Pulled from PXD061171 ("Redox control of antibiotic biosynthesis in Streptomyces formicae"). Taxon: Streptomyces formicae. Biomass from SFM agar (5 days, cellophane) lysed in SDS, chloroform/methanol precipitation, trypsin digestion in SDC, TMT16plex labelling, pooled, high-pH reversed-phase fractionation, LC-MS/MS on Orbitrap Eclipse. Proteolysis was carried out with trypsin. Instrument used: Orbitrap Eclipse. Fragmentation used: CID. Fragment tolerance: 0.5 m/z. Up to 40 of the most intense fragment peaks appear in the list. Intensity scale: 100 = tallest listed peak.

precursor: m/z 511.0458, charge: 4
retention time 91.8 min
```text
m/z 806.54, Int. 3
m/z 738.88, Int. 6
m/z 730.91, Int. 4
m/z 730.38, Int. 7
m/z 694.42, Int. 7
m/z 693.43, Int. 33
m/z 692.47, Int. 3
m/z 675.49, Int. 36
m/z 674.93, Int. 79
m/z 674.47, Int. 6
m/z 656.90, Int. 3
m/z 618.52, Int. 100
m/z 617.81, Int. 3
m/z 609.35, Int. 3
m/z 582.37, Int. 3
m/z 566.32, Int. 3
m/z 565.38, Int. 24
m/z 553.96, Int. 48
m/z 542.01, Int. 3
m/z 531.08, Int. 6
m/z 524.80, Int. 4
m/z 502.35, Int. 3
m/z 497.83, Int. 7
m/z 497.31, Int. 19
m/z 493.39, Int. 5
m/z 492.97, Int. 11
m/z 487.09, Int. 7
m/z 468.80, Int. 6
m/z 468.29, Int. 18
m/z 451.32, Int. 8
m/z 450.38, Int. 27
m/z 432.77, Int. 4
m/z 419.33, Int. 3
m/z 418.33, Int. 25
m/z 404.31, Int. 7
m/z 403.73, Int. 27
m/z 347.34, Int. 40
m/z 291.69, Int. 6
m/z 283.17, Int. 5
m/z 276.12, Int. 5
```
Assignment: (+304.21)-LFQLELEHFEK(+304.21)
Confidence: 99%
PTMs: a TMTpro tag on the N-terminus and a TMTpro tag on K11
Molecular formula: C84[13C]14H151N17[15N]4O25
Calculated monoisotopic mass: 2040.1541 Da
Bonds covered: 6 of 10
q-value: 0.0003
Protein: Proteasome subunit beta (prcB, A0ABY3WNF0)
Residues: 111-121
Taxon: Streptomyces formicae
Precursor neutral mass: 2040.154 Da
Order taken from the database: E7-K11
Annotated peaks:
347.34,b3++
403.73,b4++
418.33,b1
419.33,b1 M+1
450.38,y8+++
468.29,b5++
492.97,y9+++
497.31,y5++
524.80,b6++
553.96,y6++
565.38,b2
566.32,b2 M+1
618.52,y7++
674.93,y8++
693.43,b3
694.42,b3 M+1
738.88,y9++
806.54,b4